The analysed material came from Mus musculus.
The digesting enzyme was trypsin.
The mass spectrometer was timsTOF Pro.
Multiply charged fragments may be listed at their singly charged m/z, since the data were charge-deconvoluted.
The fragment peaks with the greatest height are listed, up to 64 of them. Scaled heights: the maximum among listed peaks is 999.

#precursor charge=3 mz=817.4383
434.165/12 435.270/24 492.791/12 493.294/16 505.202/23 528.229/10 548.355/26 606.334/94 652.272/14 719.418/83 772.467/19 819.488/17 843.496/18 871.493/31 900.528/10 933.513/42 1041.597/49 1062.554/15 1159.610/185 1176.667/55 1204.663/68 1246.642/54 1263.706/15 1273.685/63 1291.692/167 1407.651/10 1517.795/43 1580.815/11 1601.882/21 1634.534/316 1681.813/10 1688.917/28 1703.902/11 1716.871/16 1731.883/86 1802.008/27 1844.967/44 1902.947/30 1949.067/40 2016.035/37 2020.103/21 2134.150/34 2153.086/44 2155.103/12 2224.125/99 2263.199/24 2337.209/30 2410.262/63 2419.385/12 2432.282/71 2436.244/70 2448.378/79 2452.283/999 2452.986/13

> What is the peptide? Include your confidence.
#1 ILAHLWHLGYSPEDVIGNIFR (confidence 0.99)

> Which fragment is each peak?
435.270 = b4 | 492.791 = b8^2 | 548.355 = b5 | 606.334 = y5 | 719.418 = y6 | 843.496 = a7 | 871.493 = b7 | 933.513 = y8 | 1041.597 = b9 | 1062.554 = y9 | 1159.610 = y10 | 1176.667 = a10 | 1204.663 = b10 | 1246.642 = y11 | 1273.685 = b11-H2O | 1291.692 = b11 | 1517.795 = b13 | 1716.871 = y15 | 1731.883 = b15 | 1844.967 = b16 | 1902.947 = y16 | 2016.035 = b18 | 2153.086 = y18 | 2224.125 = y19 | 2337.209 = y20

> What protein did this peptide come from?
Replication factor C subunit 2 (Rfc2, Q9WUK4), residues 276 to 296.

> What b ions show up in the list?
b4, b5, b7, b8, b9, b10, b11, b13, b15, b16 and b18.

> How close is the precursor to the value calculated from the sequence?
Expected m/z 817.4375; deviation +1.0 ppm.